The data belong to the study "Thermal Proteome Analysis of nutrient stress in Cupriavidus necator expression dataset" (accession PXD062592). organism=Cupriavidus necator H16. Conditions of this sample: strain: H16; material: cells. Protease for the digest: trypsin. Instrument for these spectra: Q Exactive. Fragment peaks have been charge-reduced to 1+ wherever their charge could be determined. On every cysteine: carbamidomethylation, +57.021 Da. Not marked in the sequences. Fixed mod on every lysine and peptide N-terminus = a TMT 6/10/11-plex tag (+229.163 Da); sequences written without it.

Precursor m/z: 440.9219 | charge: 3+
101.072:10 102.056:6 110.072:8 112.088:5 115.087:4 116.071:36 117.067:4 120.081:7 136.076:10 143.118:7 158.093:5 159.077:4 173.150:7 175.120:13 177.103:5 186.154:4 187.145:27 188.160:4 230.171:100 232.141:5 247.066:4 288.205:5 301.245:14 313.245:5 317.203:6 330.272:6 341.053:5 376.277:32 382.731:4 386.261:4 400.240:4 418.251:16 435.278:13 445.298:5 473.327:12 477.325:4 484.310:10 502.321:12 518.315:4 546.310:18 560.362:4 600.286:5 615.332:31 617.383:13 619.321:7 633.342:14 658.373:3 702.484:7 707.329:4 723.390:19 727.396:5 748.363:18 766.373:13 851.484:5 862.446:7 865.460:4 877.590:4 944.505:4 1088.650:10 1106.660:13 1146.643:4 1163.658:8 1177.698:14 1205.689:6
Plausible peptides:
1. STQSAGSKP | 99%
Formula: C50[13C]8H99N13[15N]2O19; Calculated monoisotopic mass: 1319.7451 Da; Precursor mass error: -0.9 ppm; Matched intensity: 46%; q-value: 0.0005
Annotated peaks: 116.071 y1, 473.327 y2, 560.362 y3, 617.383 y4, 317.203 b1, 418.251 b2, 546.310 b3, 633.342 b4, 1205.689 b8, 400.240 b2-H2O, 615.332 b4-H2O, 518.315 a3, 1177.698 a8, 484.310 internal GSK-H2O, 502.321 internal GSK, 101.072 immonium Q, 230.171 whole tag